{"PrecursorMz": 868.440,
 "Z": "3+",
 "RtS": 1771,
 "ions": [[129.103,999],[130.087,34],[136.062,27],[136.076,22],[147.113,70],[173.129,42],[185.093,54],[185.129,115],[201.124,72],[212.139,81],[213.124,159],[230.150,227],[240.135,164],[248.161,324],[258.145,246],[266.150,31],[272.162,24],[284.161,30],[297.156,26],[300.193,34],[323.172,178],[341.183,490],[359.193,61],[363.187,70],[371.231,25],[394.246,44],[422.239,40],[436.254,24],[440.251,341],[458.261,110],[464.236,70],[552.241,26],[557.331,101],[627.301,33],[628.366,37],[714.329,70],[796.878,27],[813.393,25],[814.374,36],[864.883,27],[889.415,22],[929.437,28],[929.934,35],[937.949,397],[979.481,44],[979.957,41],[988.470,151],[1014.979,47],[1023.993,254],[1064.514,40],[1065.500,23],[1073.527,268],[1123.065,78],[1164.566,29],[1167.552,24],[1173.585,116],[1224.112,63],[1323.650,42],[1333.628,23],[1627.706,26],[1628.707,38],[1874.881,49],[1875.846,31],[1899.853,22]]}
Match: (+57.02)-VTTVVATPGQGPDRPQEVSYTDTK
Certainty: 85%
Modified residues: carbamidomethylation on the N-terminus; Theoretical neutral mass: 2602.2875 Da; Backbone bonds with an ion: 18 of 23; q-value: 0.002; Precursor neutral mass: 2602.298 Da; Order not fixed by the main ion series: G9-Q10, G11-D13, P15-E17
Peak annotations: a1 = 129.10, y1-17 = 130.09, Imm-Y = 136.08, y1 = 147.11, internal TV-28 = 173.13, internal TV = 201.12, a2 = 230.15, b2-18 = 240.14, y2 = 248.16, b2 = 258.15, internal VAT = 272.16, internal TVV = 300.19, b3-18 = 341.18, b3 = 359.19, y3 = 363.19, internal TVVA = 371.23, b4-18 = 440.25, b4 = 458.26, y4 = 464.24, internal PGQGPD = 552.24, b5 = 557.33, y5 = 627.30, b6 = 628.37, y6 = 714.33, y14^2 = 796.88, y7 = 813.39, y16^2 = 889.42, y17-17^2 = 929.44, y17-17^2 isotope = 929.93, y17^2 = 937.95, y18-18^2 = 979.48, y18-17^2 = 979.96, y18^2 = 988.47, y19-18^2 = 1014.98, y19^2 = 1023.99, y20-18^2 = 1064.51, y20^2 = 1073.53, y21^2 = 1123.07, y22-18^2 = 1164.57, y10 = 1167.55, y22^2 = 1173.59, y23^2 = 1224.11, y11 = 1323.65, y17 = 1874.88

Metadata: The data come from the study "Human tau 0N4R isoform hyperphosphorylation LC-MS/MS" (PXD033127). The origin of the sample is Homo sapiens. Recorded for this sample: material: recombinant tau 0N4R protein; genotype: wild type tau; treatment: PKA then GSK-3beta phosphorylation. Cleaved with trypsin. What were the spectra measured on? Q Exactive.